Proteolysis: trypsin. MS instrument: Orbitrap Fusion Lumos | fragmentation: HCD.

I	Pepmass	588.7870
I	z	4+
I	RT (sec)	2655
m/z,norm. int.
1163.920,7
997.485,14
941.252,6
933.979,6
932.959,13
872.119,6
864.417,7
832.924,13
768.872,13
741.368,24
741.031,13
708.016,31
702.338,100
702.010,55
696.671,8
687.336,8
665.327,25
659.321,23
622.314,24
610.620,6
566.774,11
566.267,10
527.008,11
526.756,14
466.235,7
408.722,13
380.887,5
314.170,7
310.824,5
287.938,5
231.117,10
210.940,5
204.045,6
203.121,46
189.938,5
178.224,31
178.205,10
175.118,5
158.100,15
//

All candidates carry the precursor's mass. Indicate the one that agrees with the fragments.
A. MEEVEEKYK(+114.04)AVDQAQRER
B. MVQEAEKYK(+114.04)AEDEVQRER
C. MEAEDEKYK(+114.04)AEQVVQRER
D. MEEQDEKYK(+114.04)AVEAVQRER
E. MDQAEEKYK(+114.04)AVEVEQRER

MVQEAEKYK(+114.04)AEDEVQRER, candidate B. The matched b and y ions number 2 for A, 14 for B, 2 for C, 2 for D and 3 for E.

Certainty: probable, 95%
Peak annotations: 175.12 y_1; 408.72 y_6^2; 466.24 y_7^2; 566.27 y_9^2; 687.34 y_10^2; 768.87 y_11^2; 832.92 y_12^2; 932.96 y_14^2; 622.31 y_14^3; 997.49 y_15^2; 665.33 y_15^3; 708.02 y_16^3; 741.03 y_17^3; 231.12 b_2; 702.34 b_11-H2O^2; 203.12 a_2; 566.77 y_9^2 isotope; 741.37 y_17^3 isotope